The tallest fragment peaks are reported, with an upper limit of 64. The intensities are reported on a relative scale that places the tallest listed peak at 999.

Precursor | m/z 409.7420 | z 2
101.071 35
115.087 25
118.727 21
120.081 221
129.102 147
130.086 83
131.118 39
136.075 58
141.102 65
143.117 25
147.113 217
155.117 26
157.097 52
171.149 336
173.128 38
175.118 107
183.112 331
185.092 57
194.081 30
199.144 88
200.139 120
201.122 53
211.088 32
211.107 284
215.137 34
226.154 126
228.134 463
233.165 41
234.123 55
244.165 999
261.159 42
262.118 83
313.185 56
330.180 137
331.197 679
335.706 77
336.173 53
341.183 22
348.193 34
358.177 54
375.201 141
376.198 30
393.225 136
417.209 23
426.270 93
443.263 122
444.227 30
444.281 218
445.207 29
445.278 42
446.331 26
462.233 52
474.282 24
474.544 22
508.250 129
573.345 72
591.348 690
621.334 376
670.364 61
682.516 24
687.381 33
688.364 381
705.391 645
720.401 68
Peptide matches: {"LNFLSPK": 0.99}
Modifications: none
Mass error: -0.4 ppm
Share of listed intensity explained: 74%
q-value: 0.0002
Source protein: NmrA-like domain-containing protein (AXG93_1487s1260, A0A176WN54)
Organism: Marchantia polymorpha
Neutral mass: 817.469 Da
Order taken from the database: none
Interpreted peaks:
* 147.113 = y(1)
* 244.165 = y(2)
* 331.197 = y(3)
* 444.281 = y(4)
* 591.348 = y(5)
* 705.391 = y(6)
* 228.134 = b(2)
* 375.201 = b(3)
* 129.102 = y(1)-H2O
* 130.086 = y(1)-NH3
* 226.154 = y(2)-H2O
* 313.185 = y(3)-H2O
* 426.270 = y(4)-H2O
* 687.381 = y(6)-H2O
* 688.364 = y(6)-NH3
* 211.107 = b(2)-NH3
* 358.177 = b(3)-NH3
* 200.139 = a(2)
* 157.097 = internal SP-CO
* 173.128 = internal LS-CO
* 183.112 = internal LS-H2O
* 185.092 = internal SP
* 201.122 = internal LS
* 233.165 = internal FL-CO
* 234.123 = internal NF-CO
* 261.159 = internal FL
* 262.118 = internal NF
* 330.180 = internal FLS-H2O
* 348.193 = internal FLS
* 462.233 = internal NFLS
* 120.081 = Imm-F

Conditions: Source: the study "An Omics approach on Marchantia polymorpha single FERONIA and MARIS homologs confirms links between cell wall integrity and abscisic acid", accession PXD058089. Sample species: Marchantia polymorpha. Digestion protease: trypsin. Spectra were acquired by HCD fragmentation; the instrument was Q Exactive Plus.